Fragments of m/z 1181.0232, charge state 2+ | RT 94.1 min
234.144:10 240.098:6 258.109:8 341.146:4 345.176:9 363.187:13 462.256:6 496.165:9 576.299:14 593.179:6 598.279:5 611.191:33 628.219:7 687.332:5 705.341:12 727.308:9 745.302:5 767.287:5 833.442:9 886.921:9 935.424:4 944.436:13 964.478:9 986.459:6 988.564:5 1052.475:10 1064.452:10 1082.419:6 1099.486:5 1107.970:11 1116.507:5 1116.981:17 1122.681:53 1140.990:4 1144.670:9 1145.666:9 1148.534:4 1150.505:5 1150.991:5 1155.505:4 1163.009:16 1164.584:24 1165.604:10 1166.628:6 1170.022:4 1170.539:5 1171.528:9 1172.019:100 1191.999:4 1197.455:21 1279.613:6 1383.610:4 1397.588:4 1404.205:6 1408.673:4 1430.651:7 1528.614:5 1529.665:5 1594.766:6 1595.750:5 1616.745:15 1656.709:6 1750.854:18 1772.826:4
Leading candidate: EQTDDGVSVEDTVMKENVESK + a sodium ion in place of a proton (+21.982 Da) (site open) - 0.90
Precursor neutral mass: 2360.032 Da
Peak labels:
234.144 10 y2
240.098 6 b2-H2O
258.109 8 b2
341.146 4 b3-H2O
345.176 9 y3-H2O
363.187 13 y3
462.256 6 y4
496.165 9 b4
576.299 14 y5
593.179 6 b5-H2O
598.279 5 ?
611.191 33 b5
628.219 7 ?
687.332 5 y6-H2O
705.341 12 y6
727.308 9 ?
745.302 5 ?
767.287 5 b7
833.442 9 y7
886.921 9 ?
935.424 4 ?
944.436 13 ?
964.478 9 y8
986.459 6 ?
988.564 5 ?
1052.475 10 y19++
1064.452 10 b19++
1082.419 6 b10
1099.486 5 ?
1107.970 11 b20++
1116.507 5 y20++
1116.981 17 ?
1122.681 53 ?
1140.990 4 ?
1144.670 9 ?
1145.666 9 ?
1148.534 4 ?
1150.505 5 ?
1150.991 5 ?
1155.505 4 ?
1163.009 16 ?
1164.584 24 y10
1165.604 10 ?
1166.628 6 ?
1170.022 4 ?
1170.539 5 ?
1171.528 9 ?
1172.019 100 precursor-H2O++
1191.999 4 ?
1197.455 21 b11
1279.613 6 y11
1383.610 4 ?
1397.588 4 b13
1404.205 6 ?
1408.673 4 y12
1430.651 7 ?
1528.614 5 b14
1529.665 5 ?
1594.766 6 y14
1595.750 5 ?
1616.745 15 ?
1656.709 6 b15
1750.854 18 y16
1772.826 4 ?

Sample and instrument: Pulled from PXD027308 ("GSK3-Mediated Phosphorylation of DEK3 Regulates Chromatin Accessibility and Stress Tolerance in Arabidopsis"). This sample is of Arabidopsis thaliana origin. Recorded for this sample: material: seedling nuclei; time: 10 days old; genotype: DEK3-GFP wild type; treatment: GFP immunoprecipitation; extract: anti-GFP pull-down of cross-linked nuclear extract. The peptides come from proteins digested with trypsin. Spectra were recorded on Q Exactive using HCD fragmentation.